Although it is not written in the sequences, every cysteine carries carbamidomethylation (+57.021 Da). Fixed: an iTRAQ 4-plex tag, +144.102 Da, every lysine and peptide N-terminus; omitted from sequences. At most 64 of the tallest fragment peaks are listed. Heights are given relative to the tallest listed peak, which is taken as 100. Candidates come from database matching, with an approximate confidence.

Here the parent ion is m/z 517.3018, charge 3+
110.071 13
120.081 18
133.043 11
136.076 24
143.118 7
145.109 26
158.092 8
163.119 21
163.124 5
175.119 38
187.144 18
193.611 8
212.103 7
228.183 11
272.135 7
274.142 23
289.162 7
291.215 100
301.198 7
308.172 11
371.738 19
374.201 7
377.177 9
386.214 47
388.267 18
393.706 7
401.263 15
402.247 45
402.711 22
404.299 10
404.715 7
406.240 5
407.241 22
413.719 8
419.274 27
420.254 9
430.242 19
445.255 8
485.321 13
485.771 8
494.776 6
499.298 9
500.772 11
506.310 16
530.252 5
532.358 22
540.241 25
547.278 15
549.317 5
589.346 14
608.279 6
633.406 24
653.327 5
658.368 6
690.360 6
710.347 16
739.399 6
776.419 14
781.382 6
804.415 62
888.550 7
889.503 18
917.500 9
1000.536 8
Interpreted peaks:
291.215,y_1
419.274,y_2
532.358,y_3
633.406,y_4
547.278,b_3
274.142,b_3++
374.201,b_5++
804.415,b_6
402.711,b_6++
917.500,b_7
401.263,y_2-H2O
402.247,y_2-NH3
530.252,b_3-NH3
393.706,b_6-H2O++
1000.536,b_8-H2O
500.772,b_8-H2O++
776.419,a_6
889.503,a_7
145.109,tag ion
First choice: RMDLSGITLQK (99%)
Error: -4.2 ppm
Bonds covered: 7 of 10
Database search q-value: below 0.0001
From protein: Serine (or cysteine) peptidase inhibitor, clade A (alpha-1 antiproteinase, antitrypsin), member 16 (Serpina16, D3Z660)
Protein positions: 331-341
Protein's organism: Mus musculus
Precursor neutral mass: 1548.884 Da
Residues whose order the peaks leave open: R1-D3, L4-S5

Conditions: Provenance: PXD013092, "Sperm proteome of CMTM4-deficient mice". The sample under study is from Mus musculus. Experimental condition: material: sperm; itraq mix: Cmtm4 knockout and wild type. Proteolytic enzyme: trypsin. Instrument | Q Exactive.